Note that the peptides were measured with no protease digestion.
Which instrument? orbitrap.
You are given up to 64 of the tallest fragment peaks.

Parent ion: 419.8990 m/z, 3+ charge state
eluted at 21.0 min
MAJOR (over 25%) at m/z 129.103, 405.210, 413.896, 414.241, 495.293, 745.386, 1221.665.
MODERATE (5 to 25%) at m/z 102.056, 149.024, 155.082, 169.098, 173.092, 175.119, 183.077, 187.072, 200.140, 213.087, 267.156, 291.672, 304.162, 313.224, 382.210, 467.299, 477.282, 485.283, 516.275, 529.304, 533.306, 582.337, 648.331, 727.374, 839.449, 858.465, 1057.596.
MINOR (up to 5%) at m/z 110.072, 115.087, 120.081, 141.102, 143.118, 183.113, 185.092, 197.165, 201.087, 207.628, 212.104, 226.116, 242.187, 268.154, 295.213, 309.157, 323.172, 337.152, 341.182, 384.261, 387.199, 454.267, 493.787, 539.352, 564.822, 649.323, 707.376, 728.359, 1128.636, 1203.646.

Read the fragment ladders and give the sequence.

The precursor has m/z 419.8990 and charge 3+, which gives a neutral mass of 1256.675 Da.

y series, C-terminal end first, starting from the mass of water plus a proton (19.018):
y1 175.119: +156.101 = R
y2 304.162: +129.043 = E
y3 405.210: +101.048 = T
y4 533.306: +128.096 = K
y5 648.331: +115.025 = D
y6 745.386: +97.055 = P
y7 858.465: +113.079 = L/I
y9 1057.596: +199.131 = perhaps A + K (order unknown)
y10 1128.636: +71.040 = A
Going from the last y ion to the whole peptide (MH+): 129.05 = E

Putting the steps together: EA{199.131}LPDKTER. This is not a full sequence. Mass does not tell L from I, so L stands for either.

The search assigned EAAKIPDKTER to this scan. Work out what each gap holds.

AK accounts for the 199.131 gap (calc. 199.132).
Total: 1256.672 Da calculated, 1256.675 Da from the precursor.

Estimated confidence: 0.99
Assignments:
102.056 a1
173.092 a2
175.119 y1
183.077 b2-H2O
185.092 internal-PD-CO
200.140 internal-AK
201.087 b2
213.087 internal-PD
242.187 internal-KI
267.156 y4²⁺
304.162 y2
313.224 internal-AKI
341.182 internal-PDK
382.210 b4-H2O
384.261 internal-AAKI
387.199 y3-H2O
405.210 y3
413.896 p-H2O³⁺
454.267 internal-KIPD
493.787 y8²⁺
495.293 b5-H2O
516.275 y4-NH3
529.304 y9²⁺
533.306 y4
564.822 y10²⁺
648.331 y5
707.376 b7-H2O
727.374 y6-H2O
728.359 y6-NH3
745.386 y6
858.465 y7
1057.596 y9
1128.636 y10